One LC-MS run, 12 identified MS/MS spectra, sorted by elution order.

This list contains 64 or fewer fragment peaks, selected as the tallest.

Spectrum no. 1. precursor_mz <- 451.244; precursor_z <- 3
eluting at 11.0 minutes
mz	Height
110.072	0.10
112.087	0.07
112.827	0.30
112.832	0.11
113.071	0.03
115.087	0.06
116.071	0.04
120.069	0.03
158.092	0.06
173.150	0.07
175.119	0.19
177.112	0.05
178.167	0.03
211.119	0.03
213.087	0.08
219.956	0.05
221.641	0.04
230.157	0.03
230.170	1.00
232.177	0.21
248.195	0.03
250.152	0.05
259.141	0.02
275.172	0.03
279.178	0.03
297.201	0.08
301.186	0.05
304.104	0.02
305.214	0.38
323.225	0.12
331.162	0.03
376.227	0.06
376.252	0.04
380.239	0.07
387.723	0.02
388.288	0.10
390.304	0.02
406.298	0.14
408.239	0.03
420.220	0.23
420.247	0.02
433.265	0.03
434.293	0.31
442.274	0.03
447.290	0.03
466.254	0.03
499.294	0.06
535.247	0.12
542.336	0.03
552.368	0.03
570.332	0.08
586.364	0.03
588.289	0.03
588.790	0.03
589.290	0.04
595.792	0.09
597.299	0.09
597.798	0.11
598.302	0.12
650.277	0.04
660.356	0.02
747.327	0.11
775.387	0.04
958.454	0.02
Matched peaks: 175.12 [y1 +R] | 420.22 [y4 +GST] | 535.25 [y5 +D] | 650.28 [y6 +D] | 747.33 [y7 +P] | 376.25 [b1 +(tmtpro)-A] | 447.29 [b2 +A] | 408.24 [b5++ +RPD] | 158.09 [y1-NH3] | 259.14 [y2-NH3] | 586.36 [b3-NH3] | 112.09 [immonium R-NH3] | 305.21 [whole tag]
Peptide call: (tmtpro)-AARPDDGSTR with an M+2 precursor
Estimated probability: 0.99
Bonds covered: 7 of 9
Precursor neutral mass: 1350.710 Da (M+2 peak)

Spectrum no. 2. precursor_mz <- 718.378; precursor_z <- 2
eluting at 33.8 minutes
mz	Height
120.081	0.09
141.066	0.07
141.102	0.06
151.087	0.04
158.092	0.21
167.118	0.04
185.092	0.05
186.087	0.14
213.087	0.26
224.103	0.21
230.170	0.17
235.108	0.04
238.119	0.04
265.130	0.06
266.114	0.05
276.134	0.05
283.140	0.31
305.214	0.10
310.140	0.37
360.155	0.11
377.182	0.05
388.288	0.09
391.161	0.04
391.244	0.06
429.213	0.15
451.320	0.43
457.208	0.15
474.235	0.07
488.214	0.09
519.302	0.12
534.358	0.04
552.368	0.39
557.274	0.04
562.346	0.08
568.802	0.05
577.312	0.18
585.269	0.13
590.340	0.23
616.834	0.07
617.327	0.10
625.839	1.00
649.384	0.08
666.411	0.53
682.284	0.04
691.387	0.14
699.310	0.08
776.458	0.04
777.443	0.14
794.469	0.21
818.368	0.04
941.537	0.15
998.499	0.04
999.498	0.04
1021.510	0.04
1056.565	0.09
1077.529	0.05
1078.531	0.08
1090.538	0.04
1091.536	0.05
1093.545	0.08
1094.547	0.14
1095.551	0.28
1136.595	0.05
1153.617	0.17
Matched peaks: 451.32 [y1 +K(tmtpro)] | 552.37 [y2 +T] | 666.41 [y3 +N] | 794.47 [y4 +Q] | 941.54 [y5 +F] | 1056.57 [y6 +D] | 1153.62 [y7 +P] | 577.31 [y7++] | 625.84 [y8++ +P] | 186.09 [b2 +NA] | 283.14 [b3 +P] | 534.36 [y2-H2O] | 649.38 [y3-NH3] | 776.46 [y4-H2O] | 777.44 [y4-NH3] | 1136.60 [y7-NH3] | 568.80 [y7-NH3++] | 616.83 [y8-H2O++] | 617.33 [y8-NH3++] | 265.13 [b3-H2O] | 266.11 [b3-NH3] | 158.09 [a2] | 185.09 [internal-PD-CO] | 213.09 [internal-PD] | 276.13 [internal-FQ] | 310.14 [internal-PPD] | 360.16 [internal-PDF] | 391.16 [internal-DFQ] | 457.21 [internal-PPDF] | 488.21 [internal-PDFQ] | 585.27 [internal-PPDFQ] | 699.31 [internal-PPDFQN] | 120.08 [immonium F] | 305.21 [whole tag]
Peptide call: NAPPDFQNTK(tmtpro)
Estimated probability: 0.99
Bonds covered: 8 of 9
Precursor neutral mass: 1434.741 Da

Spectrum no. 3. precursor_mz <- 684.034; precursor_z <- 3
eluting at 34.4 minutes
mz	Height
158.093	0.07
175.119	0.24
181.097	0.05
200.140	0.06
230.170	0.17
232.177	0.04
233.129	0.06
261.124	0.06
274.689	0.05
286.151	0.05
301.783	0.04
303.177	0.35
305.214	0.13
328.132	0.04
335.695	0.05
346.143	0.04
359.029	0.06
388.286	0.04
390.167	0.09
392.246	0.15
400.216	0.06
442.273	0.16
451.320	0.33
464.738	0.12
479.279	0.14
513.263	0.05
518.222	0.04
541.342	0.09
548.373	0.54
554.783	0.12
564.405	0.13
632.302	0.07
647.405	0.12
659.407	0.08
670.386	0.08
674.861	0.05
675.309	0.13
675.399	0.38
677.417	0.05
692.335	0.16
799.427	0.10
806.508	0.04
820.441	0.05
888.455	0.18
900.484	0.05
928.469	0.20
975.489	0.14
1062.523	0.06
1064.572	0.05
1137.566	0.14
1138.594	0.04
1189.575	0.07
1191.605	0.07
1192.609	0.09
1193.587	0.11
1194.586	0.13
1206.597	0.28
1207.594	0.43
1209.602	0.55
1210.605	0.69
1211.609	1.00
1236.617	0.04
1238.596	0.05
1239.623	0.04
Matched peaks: 451.32 [y1 +K(tmtpro)] | 548.37 [y2 +P] | 274.69 [y2++] | 677.42 [y3 +E] | 442.27 [b1 +(tmtpro)-H] | 541.34 [b2 +V] | 670.39 [b3 +E] | 335.70 [b3++] | 799.43 [b4 +E] | 400.22 [b4++] | 928.47 [b5 +E] | 464.74 [b5++] | 513.26 [b6++ +P] | 659.41 [y3-H2O] | 554.78 [b7-H2O++] | 1209.60 [b8-CH4SO] | 328.13 [internal-PTM(ox)-H2O] | 346.14 [internal-PTM(ox)] | 305.21 [whole tag] | 1210.61 [b8-CH4SO M+1] | 1211.61 [b8-CH4SO M+2]
Peptide call: (tmtpro)-HVEEEPTM(ox)VEPK(tmtpro) with an M+1 precursor
Estimated probability: 0.99
Bonds covered: 9 of 11
Precursor neutral mass: 2049.080 Da (M+1 peak)

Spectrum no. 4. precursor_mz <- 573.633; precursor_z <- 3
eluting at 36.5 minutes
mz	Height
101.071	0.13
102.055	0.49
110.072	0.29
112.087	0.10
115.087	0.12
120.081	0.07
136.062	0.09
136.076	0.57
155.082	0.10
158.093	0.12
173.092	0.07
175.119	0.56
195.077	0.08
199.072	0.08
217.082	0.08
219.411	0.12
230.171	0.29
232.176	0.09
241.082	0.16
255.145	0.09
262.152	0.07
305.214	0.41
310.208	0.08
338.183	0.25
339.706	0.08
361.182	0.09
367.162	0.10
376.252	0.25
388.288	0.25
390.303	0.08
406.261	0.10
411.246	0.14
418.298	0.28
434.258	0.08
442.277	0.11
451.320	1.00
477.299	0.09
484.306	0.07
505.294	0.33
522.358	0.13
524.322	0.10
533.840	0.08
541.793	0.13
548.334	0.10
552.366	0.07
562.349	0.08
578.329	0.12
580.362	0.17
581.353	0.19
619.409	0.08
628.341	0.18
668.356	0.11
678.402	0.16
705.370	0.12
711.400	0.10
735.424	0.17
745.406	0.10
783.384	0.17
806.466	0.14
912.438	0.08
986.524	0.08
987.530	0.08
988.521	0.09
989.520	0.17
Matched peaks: 175.12 [y1 +R] | 411.25 [y3 +VH] | 581.35 [y5 +GI] | 678.40 [y6 +P] | 339.71 [y6++] | 735.42 [y7 +G] | 806.47 [y8 +A] | 376.25 [b1 +(tmtpro)-A] | 505.29 [b2 +E] | 668.36 [b3 +Y] | 783.38 [b4 +D] | 158.09 [y1-NH3] | 477.30 [a2] | 102.06 [immonium E] | 110.07 [immonium H] | 112.09 [immonium R-NH3] | 136.08 [immonium Y] | 305.21 [whole tag]
Peptide call: (tmtpro)-AEYDEAGPGIVHR with an M+1 precursor
Estimated probability: 0.99
Bonds covered: 10 of 12
Precursor neutral mass: 1717.877 Da (M+1 peak)

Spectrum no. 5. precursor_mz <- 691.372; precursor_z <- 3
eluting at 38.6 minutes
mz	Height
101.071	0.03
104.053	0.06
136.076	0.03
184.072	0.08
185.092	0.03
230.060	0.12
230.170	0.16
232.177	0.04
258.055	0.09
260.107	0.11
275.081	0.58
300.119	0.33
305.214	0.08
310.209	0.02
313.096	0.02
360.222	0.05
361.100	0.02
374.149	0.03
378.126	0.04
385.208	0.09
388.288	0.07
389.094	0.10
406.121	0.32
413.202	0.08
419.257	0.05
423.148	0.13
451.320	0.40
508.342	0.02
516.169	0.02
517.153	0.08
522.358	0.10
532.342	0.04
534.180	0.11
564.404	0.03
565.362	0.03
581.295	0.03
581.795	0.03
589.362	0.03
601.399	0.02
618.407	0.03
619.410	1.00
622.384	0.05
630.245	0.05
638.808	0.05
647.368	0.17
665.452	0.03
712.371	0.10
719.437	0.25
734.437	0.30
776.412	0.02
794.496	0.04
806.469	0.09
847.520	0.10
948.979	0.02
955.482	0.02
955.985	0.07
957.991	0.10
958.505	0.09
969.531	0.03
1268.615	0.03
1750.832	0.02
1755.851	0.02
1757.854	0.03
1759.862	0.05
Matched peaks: 451.32 [y1 +K(tmtpro)] | 564.40 [y2 +L] | 665.45 [y3 +T] | 794.50 [y4 +E] | 712.37 [y9++] | 419.26 [b1 +(tmtpro)-N] | 532.34 [b2 +I] | 647.37 [b3 +D] | 776.41 [b4 +E] | 581.30 [b7++ +RND] | 638.81 [b8++ +D] | 305.21 [whole tag] | 581.80 [b7++ M+1]
Peptide call: (tmtpro)-NIDERNDDETLK(tmtpro) with an M+2 precursor
Estimated probability: 0.90
Bonds covered: 9 of 11
Precursor neutral mass: 2071.094 Da (M+2 peak)

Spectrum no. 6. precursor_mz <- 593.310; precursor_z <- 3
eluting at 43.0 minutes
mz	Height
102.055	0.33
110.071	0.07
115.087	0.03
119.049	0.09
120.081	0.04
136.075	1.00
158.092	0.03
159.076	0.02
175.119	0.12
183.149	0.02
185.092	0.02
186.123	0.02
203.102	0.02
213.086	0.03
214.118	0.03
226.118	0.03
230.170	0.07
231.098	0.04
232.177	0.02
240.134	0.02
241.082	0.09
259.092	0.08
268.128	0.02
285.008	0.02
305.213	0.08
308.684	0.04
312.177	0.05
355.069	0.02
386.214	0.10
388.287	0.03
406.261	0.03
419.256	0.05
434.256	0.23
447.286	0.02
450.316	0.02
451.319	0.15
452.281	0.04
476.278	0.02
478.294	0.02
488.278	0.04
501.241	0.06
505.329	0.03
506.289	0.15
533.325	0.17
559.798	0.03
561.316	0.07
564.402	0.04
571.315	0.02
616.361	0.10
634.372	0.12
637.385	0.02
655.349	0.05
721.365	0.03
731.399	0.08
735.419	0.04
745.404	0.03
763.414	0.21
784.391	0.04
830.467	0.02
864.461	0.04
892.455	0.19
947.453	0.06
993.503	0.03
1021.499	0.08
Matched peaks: 175.12 [y1 +R] | 312.18 [y2 +H] | 655.35 [y5 +TLE] | 784.39 [y6 +E] | 947.45 [y7 +Y] | 419.26 [b1 +(tmtpro)-N] | 506.29 [b2 +S] | 731.40 [b4 +PQ] | 830.47 [b5 +V] | 158.09 [y1-NH3] | 488.28 [b2-H2O] | 478.29 [a2] | 102.06 [immonium E] | 110.07 [immonium H] | 136.08 [immonium Y] | 305.21 [whole tag]
Peptide call: (tmtpro)-NSPQVYETLEHR with an M+1 precursor
Estimated probability: 0.99
Bonds covered: 8 of 11
Precursor neutral mass: 1776.908 Da (M+1 peak)

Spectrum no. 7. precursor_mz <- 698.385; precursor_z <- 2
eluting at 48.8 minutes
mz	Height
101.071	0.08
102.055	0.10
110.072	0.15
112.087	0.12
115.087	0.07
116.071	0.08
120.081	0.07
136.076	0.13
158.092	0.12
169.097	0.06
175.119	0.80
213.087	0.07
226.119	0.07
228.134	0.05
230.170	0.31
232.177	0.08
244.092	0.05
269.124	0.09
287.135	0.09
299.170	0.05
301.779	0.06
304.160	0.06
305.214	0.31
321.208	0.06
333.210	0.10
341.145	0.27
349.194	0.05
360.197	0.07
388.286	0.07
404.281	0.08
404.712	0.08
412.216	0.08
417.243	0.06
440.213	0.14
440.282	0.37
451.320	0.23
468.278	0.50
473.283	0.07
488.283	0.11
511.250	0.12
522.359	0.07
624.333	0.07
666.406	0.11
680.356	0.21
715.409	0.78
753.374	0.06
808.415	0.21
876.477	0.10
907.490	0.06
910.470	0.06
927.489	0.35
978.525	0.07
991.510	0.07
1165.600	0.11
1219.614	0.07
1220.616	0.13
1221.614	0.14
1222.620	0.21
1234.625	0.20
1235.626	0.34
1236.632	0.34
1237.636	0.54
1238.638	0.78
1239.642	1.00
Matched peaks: 175.12 [y1 +R] | 304.16 [y2 +E] | 417.24 [y3 +L] | 488.28 [y4 +A] | 715.41 [y6 +QV] | 927.49 [y8 +PD] | 468.28 [b1 +(tmtpro)-Y] | 680.36 [b3 +PD] | 808.42 [b4 +Q] | 907.49 [b5 +V] | 978.53 [b6 +A] | 158.09 [y1-NH3] | 287.14 [y2-NH3] | 910.47 [y8-NH3] | 440.28 [a1] | 299.17 [internal-QVA] | 341.15 [internal-PDQ] | 440.21 [internal-PDQV] | 511.25 [internal-PDQVA] | 624.33 [internal-PDQVAL] | 101.07 [immonium Q] | 102.06 [immonium E] | 112.09 [immonium R-NH3] | 136.08 [immonium Y] | 305.21 [whole tag]
Peptide call: (tmtpro)-YPDQVALER with an M+1 precursor
Estimated probability: 0.99
Bonds covered: 7 of 8
Precursor neutral mass: 1394.755 Da (M+1 peak)

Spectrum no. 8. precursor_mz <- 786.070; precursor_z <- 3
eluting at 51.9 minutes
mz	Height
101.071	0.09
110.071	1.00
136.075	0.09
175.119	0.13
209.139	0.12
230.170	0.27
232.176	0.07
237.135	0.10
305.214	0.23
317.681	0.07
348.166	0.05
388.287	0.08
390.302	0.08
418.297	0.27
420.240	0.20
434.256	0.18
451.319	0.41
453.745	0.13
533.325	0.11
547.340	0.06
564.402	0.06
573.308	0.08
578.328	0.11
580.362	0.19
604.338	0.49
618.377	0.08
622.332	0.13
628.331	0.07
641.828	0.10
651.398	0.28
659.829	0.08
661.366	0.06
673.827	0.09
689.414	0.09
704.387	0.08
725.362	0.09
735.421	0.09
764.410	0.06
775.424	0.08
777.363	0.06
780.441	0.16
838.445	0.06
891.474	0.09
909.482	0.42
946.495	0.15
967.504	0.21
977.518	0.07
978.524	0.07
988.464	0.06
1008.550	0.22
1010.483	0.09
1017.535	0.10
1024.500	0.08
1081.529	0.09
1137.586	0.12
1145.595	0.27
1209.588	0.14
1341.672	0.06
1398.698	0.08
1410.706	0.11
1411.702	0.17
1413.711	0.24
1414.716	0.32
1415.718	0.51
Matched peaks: 451.32 [y1 +K(tmtpro)] | 580.36 [y2 +E] | 651.40 [y3 +A] | 780.44 [y4 +E] | 909.48 [y5 +E] | 1008.55 [y6 +V] | 573.31 [y7++ +H] | 418.30 [b1 +(tmtpro)-I] | 578.33 [b2 +C(cam)] | 725.36 [b3 +M(ox)] | 838.45 [b4 +L] | 1081.53 [b7 +GDA] | 1209.59 [b8 +Q] | 673.83 [b9++ +H] | 891.47 [y5-H2O] | 628.33 [y8-H2O++] | 661.37 [b3-CH4SO] | 946.50 [b6-CH4SO] | 1017.54 [b7-CH4SO] | 1145.60 [b8-CH4SO] | 390.30 [a1] | 209.14 [internal-HV-CO] | 237.14 [internal-HV] | 101.07 [immonium Q] | 110.07 [immonium H] | 305.21 [whole tag]
Peptide call: (tmtpro)-IC(cam)M(ox)LGDAQHVEEAEK(tmtpro) with an M+2 precursor
Estimated probability: 0.99
Bonds covered: 12 of 14
Precursor neutral mass: 2355.188 Da (M+2 peak)

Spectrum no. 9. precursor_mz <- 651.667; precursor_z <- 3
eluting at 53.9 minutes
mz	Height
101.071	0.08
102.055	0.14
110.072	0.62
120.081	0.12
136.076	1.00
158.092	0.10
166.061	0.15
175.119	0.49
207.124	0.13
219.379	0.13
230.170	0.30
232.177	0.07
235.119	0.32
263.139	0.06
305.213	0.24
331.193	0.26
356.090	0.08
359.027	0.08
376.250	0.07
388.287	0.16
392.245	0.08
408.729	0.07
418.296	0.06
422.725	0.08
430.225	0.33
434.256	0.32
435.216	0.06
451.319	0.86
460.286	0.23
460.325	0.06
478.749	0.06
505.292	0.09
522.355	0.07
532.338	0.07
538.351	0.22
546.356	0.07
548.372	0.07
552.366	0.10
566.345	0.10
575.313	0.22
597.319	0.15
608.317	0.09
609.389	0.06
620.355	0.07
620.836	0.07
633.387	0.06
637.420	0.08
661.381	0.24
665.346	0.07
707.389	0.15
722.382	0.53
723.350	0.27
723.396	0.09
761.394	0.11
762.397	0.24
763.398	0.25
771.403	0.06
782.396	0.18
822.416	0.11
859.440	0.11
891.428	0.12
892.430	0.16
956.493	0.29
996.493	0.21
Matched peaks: 175.12 [y1 +R] | 460.29 [y4 +TIA] | 575.31 [y5 +D] | 722.38 [y6 +F] | 859.44 [y7 +H] | 430.23 [y7++] | 956.49 [y8 +P] | 478.75 [y8++] | 434.26 [b1 +(tmtpro)-E] | 597.32 [b2 +Y] | 782.40 [b4 +QG] | 996.49 [b6 +VD] | 158.09 [y1-NH3] | 207.12 [internal-PH-CO] | 235.12 [internal-PH] | 101.07 [immonium Q] | 102.06 [immonium E] | 110.07 [immonium H] | 120.08 [immonium F] | 136.08 [immonium Y] | 305.21 [whole tag]
Peptide call: (tmtpro)-EYQGVDPHFDTIAR with an M+1 precursor
Estimated probability: 0.99
Bonds covered: 9 of 13
Precursor neutral mass: 1951.979 Da (M+1 peak)

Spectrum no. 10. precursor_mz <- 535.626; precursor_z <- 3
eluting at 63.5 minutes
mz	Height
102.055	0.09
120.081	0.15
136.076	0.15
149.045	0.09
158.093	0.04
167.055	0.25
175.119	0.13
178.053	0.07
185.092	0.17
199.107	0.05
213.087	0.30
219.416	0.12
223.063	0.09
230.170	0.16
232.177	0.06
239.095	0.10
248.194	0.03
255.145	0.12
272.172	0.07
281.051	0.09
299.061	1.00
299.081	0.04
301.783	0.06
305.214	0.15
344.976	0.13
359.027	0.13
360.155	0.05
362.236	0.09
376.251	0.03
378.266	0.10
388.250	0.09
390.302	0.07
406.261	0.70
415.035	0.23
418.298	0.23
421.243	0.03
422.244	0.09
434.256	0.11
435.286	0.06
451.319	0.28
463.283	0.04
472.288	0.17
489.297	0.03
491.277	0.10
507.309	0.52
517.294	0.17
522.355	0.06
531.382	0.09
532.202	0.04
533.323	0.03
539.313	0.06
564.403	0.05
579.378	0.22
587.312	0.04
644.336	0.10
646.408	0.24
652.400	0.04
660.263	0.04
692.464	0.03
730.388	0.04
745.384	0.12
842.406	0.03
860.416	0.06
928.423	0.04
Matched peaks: 175.12 [y1 +R] | 272.17 [y2 +P] | 472.29 [y4 +SL] | 587.31 [y5 +D] | 644.34 [y6 +G] | 745.38 [y7 +T] | 860.42 [y8 +D] | 418.30 [b1 +(tmtpro)-I] | 531.38 [b2 +L] | 646.41 [b3 +D] | 158.09 [y1-NH3] | 255.15 [y2-NH3] | 842.41 [y8-H2O] | 390.30 [a1] | 305.21 [whole tag]
Peptide call: (tmtpro)-ILDPDTGDSLPR with an M+2 precursor
Estimated probability: 0.90
Bonds covered: 10 of 11
Precursor neutral mass: 1603.856 Da (M+2 peak)

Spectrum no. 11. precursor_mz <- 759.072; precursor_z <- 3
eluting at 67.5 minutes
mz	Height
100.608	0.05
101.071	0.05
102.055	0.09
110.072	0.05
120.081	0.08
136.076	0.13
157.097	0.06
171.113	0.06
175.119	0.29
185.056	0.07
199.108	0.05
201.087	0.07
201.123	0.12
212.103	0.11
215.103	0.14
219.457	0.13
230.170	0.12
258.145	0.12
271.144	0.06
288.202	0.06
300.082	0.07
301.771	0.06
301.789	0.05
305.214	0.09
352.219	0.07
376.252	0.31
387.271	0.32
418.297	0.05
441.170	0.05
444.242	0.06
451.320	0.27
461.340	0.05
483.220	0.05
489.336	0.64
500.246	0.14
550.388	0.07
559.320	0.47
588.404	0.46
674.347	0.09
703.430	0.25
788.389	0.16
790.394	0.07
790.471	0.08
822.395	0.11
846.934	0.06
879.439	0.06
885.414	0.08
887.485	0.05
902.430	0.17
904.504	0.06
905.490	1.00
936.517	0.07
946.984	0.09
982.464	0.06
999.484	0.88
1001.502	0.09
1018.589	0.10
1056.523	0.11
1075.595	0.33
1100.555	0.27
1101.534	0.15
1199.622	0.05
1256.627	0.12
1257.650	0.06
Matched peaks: 175.12 [y1 +R] | 288.20 [y2 +I] | 387.27 [y3 +V] | 559.32 [y5 +GD] | 674.35 [y6 +D] | 788.39 [y7 +N] | 902.43 [y8 +N] | 999.48 [y9 +P] | 500.25 [y9++] | 1256.63 [y12 +GVT] | 376.25 [b1 +(tmtpro)-A] | 489.34 [b2 +I] | 588.40 [b3 +V] | 703.43 [b4 +N(deam)] | 790.47 [b5 +S] | 905.49 [b6 +D] | 1075.60 [b8 +LG] | 885.41 [y8-NH3] | 982.46 [y9-NH3] | 887.49 [b6-H2O] | 461.34 [a2] | 157.10 [internal-GV] | 171.11 [internal-LG] | 199.11 [internal-TP] | 201.12 [internal-VT] | 212.10 [internal-PN] | 215.10 [internal-VN(deam)] | 258.15 [internal-GVT] | 441.17 [internal-PNND] | 305.21 [whole tag]
Peptide call: (tmtpro)-AIVN(deam)SDLGVTPNNDGDVIR with an M+1 precursor
Estimated probability: 0.90
Bonds covered: 16 of 18
Precursor neutral mass: 2274.194 Da (M+1 peak)

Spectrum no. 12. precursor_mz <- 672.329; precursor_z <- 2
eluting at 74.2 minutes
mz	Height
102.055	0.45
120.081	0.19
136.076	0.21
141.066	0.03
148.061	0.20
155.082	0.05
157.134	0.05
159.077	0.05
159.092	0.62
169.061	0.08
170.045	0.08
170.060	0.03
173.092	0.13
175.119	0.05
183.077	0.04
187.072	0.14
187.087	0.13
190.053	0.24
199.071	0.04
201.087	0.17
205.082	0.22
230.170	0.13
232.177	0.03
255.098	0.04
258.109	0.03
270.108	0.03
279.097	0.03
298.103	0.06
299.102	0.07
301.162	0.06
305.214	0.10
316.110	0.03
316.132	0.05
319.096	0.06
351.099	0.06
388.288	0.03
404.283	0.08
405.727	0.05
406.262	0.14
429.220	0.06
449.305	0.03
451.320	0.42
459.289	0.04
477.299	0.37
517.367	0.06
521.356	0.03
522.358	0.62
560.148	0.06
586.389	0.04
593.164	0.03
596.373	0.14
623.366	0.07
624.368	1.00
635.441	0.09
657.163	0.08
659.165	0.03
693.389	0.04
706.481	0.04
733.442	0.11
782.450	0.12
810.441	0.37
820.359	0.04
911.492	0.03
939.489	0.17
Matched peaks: 148.06 [y1 +E] | 205.08 [y2 +G] | 406.26 [b1 +(tmtpro)-T] | 477.30 [b2 +A] | 624.37 [b3 +F] | 810.44 [b4 +W] | 939.49 [b5 +E] | 187.07 [y2-H2O] | 316.11 [y3-H2O] | 459.29 [b2-H2O] | 449.31 [a2] | 596.37 [a3] | 782.45 [a4] | 911.49 [a5] | 173.09 [internal-EA-CO] | 183.08 [internal-EA-H2O] | 201.09 [internal-EA] | 258.11 [internal-AEG] | 316.13 [internal-WE] | 102.06 [immonium E] | 120.08 [immonium F] | 159.09 [immonium W] | 305.21 [whole tag]
Peptide call: (tmtpro)-TAFWEAEGE
Estimated probability: 0.99
Bonds covered: 7 of 8
Precursor neutral mass: 1342.643 Da

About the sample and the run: The biological material was derived from Arabidopsis thaliana. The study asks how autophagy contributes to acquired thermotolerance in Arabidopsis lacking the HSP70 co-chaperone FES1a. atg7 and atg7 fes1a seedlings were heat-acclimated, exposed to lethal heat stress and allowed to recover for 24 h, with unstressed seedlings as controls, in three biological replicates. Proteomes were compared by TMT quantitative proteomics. The protease here was trypsin. Note that the data were acquired on Q Exactive HF with HCD fragmentation.